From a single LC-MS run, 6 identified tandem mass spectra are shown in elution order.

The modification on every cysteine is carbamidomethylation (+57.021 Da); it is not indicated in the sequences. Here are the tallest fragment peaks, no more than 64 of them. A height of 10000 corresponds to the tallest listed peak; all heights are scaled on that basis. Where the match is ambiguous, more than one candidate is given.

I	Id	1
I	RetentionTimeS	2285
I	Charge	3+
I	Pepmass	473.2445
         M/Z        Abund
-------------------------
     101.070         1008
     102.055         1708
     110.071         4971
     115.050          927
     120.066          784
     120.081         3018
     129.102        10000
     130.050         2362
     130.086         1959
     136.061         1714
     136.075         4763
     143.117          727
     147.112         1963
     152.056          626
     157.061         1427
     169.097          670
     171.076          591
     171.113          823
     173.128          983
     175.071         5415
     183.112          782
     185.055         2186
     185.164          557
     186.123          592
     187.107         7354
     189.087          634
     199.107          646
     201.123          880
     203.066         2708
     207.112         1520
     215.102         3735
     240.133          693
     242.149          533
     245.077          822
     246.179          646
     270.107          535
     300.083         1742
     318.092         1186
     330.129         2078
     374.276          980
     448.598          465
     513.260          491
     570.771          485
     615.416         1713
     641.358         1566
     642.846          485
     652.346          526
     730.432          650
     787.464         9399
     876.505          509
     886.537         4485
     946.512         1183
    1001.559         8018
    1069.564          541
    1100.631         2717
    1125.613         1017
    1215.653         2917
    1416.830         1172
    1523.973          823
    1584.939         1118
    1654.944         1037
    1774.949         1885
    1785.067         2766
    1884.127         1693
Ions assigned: 147.112 y(1) +K, 246.179 y(2) +V, 374.276 y(3) +K, 615.416 y(5) +LQ, 787.464 y(7) +GD, 886.537 y(8) +V, 1001.559 y(9) +D, 1100.631 y(10) +V, 1215.653 y(11) +D, 203.066 b(2) +DS, 318.092 b(3) +D, 129.102 y(1)-H2O, 130.086 y(1)-NH3, 642.846 y(12)-H2O^2, 185.055 b(2)-H2O, 300.083 b(3)-H2O, 175.071 a(2), 330.129 internal-DVD, 101.070 imm(Q)
Likeliest peptide: DSDVDVGDLQKVK
Assignment confidence: confident
Monoisotopic mass: 1416.7096 Da | Intensity explained: 49% | Bonds covered: 9 of 12 | Observed mass: 1416.712 Da

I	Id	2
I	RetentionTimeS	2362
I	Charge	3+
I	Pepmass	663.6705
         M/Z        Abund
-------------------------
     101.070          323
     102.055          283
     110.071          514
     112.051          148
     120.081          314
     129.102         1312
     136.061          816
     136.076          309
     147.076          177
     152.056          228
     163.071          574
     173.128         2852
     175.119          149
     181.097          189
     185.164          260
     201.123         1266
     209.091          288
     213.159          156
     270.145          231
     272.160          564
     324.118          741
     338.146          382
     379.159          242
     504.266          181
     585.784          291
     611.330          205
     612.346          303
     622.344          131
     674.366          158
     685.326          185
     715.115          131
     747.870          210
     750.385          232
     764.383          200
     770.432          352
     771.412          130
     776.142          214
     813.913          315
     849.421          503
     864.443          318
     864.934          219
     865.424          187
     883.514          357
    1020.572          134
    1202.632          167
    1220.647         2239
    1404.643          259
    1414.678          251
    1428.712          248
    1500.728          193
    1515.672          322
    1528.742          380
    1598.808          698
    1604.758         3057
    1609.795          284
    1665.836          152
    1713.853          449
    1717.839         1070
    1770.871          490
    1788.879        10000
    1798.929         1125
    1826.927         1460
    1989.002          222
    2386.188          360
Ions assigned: 163.071 y(2) +SG, 849.421 y(8), 1604.758 y(15), 1717.839 y(16) +L, 1788.879 y(17) +A, 201.123 b(2) +TV, 272.160 b(3) +A, 864.443 b(16)^2, 1826.927 b(17) +V, 1770.871 y(17)-H2O, 173.128 a(2), 1798.929 a(17), 1989.002 precursor, 185.164 internal-LV-CO, 213.159 internal-LV
Likeliest peptide: TVALPRSCPSAGTRCLVSG
Assignment confidence: probable
Monoisotopic mass: 1987.9932 Da | Intensity explained: 59% | Bonds covered: 6 of 18 | Observed mass: 1987.990 Da

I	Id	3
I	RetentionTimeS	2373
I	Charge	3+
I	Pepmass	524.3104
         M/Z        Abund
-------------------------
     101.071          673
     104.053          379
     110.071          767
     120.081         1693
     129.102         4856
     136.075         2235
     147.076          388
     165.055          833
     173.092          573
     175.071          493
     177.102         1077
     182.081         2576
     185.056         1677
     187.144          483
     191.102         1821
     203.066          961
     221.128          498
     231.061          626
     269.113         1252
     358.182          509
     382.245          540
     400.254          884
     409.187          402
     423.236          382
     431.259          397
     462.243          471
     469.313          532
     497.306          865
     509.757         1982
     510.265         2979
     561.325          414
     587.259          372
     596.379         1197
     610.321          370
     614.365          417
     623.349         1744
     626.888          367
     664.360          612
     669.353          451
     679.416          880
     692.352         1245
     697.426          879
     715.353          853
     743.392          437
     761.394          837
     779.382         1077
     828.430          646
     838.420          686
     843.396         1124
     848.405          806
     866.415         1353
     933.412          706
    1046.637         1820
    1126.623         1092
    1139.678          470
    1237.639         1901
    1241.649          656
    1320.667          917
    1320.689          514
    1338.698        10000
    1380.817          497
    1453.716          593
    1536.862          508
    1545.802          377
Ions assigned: 191.102 y(2) +TA, 400.254 b(4), 497.306 b(5) +P, 596.379 b(6) +V, 697.426 b(7) +T, 1139.678 b(11), 626.888 b(12)^2 +I, 1380.817 b(13) +Q, 173.092 y(2)-H2O, 743.392 y(7)-H2O, 382.245 b(4)-H2O, 679.416 b(7)-H2O, 469.313 a(5), 101.071 imm(Q)
Likeliest peptide: KLASPVTLSKNIQTA
Assignment confidence: probable
Monoisotopic mass: 1569.9090 Da | Intensity explained: 15% | Bonds covered: 7 of 14 | Observed mass: 1569.909 Da

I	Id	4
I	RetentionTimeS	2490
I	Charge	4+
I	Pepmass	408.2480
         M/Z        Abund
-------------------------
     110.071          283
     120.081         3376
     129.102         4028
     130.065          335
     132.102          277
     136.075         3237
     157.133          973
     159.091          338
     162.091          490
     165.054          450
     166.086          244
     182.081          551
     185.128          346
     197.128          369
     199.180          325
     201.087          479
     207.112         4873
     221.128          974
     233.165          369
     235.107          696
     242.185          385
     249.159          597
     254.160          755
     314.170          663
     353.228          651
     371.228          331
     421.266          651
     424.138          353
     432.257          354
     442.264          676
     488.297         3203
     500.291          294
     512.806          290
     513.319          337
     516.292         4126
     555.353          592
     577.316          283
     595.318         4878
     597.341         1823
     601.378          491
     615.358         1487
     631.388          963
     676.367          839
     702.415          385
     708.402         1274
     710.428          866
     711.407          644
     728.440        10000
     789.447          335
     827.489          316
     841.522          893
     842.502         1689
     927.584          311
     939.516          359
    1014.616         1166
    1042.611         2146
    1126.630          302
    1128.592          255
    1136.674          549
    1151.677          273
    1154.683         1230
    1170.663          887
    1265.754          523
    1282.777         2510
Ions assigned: 132.102 y(1) +I, 631.388 y(5), 728.440 y(6) +P, 841.522 y(7) +L, 421.266 y(7)^2, 513.319 y(9)^2 +AI, 1154.683 y(10) +E, 1282.777 y(11) +K, 235.107 b(2) +SF, 676.367 b(6), 789.447 b(7) +I, 500.291 b(9)^2 +LP, 242.185 y(2)-H2O, 371.228 y(3)-NH3, 710.428 y(6)-H2O, 711.407 y(6)-NH3, 1136.674 y(10)-H2O, 1265.754 y(11)-NH3, 207.112 a(2), 157.133 internal-AI-CO, 185.128 internal-AI, 201.087 internal-EA, 314.170 internal-EAI, 442.264 internal-IKEA, 597.341 internal-PSRQK, 120.081 imm(F)
Likeliest peptide: SFIKEAILPSRQKI
Assignment confidence: confident
Monoisotopic mass: 1628.9614 Da | Intensity explained: 47% | Bonds covered: 9 of 13 | Observed mass: 1628.963 Da

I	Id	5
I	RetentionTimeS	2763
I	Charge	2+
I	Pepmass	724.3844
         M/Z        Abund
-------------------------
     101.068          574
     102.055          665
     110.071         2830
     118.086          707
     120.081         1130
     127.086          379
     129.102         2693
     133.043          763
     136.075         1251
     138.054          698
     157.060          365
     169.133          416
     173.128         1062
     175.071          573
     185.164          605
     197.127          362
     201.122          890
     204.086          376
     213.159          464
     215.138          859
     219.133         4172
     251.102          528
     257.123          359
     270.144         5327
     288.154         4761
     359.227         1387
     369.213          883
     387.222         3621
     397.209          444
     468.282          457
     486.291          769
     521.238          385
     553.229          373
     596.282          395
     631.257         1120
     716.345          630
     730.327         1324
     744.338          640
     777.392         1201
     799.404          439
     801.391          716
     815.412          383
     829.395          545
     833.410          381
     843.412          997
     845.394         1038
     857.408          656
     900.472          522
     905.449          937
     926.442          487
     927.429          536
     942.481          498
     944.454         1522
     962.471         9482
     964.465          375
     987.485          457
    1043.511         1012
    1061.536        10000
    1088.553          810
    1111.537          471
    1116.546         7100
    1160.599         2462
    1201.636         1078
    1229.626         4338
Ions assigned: 118.086 y(1) +V, 219.133 y(2) +T, 777.392 y(6), 905.449 y(7) +Q, 962.471 y(8) +G, 1061.536 y(9) +V, 1160.599 y(10) +V, 175.071 b(2) +SS, 288.154 b(3) +L, 387.222 b(4) +V, 486.291 b(5) +V, 1116.546 b(10), 1229.626 b(11) +I, 201.122 y(2)-H2O, 944.454 y(8)-H2O, 157.060 b(2)-H2O, 270.144 b(3)-H2O, 369.213 b(4)-H2O, 468.282 b(5)-H2O, 359.227 a(4), 1088.553 a(10), 1201.636 a(11), 185.164 internal-LV-CO, 197.127 internal-IT-H2O, 213.159 internal-LV, 215.138 internal-IT, 102.055 imm(E), 133.043 imm(C(cam))
Likeliest peptide: SSLVVGQRCEITV
Assignment confidence: confident
Monoisotopic mass: 1446.7501 Da | Intensity explained: 71% | Bonds covered: 9 of 12 | Observed mass: 1446.754 Da

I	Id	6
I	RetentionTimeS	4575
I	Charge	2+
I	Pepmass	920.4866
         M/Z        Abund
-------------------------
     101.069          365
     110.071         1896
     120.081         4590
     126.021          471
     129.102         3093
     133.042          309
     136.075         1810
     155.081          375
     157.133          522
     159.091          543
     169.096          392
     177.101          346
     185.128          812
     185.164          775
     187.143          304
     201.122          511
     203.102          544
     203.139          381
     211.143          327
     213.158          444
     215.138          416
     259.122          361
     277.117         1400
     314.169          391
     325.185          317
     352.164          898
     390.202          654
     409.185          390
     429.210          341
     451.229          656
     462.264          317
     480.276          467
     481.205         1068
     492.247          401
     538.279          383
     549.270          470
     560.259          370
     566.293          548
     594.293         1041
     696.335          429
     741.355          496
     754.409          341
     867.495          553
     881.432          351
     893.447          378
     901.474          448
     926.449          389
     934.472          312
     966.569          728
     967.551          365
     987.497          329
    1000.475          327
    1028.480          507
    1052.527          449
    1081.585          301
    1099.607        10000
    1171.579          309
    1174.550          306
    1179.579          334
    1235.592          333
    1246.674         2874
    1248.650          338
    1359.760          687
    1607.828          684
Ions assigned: 1099.607 y(10), 1246.674 y(11) +F, 1359.760 y(12) +L, 352.164 b(3) +GFF, 481.205 b(4) +E, 594.293 b(5) +L, 741.355 b(6) +F, 1081.585 y(10)-H2O, 177.101 a(2), 566.293 a(5), 185.164 internal-LV-CO, 213.158 internal-LV, 277.117 internal-FE, 390.202 internal-FEL, 120.081 imm(F)
Likeliest peptide: GFFELFPSVSRNLLVD
Assignment confidence: probable
Monoisotopic mass: 1838.9567 Da | Intensity explained: 50% | Bonds covered: 4 of 15 | Observed mass: 1838.959 Da

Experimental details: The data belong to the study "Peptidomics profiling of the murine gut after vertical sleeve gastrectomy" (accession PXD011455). Sample species: Mus musculus. The study asks whether raised plasma GLP-1 and PYY after bariatric surgery come from changes in gut hormone production. Peptides were profiled in stomach, intestinal regions and pancreas of mice after vertical sleeve gastrectomy or sham surgery. Sample details: extract: 80% acetonitrile supernatant, HLB solid phase extraction, reduced and alkylated peptides. The peptides were not produced by a protease digestion step. Instrument = Q Exactive.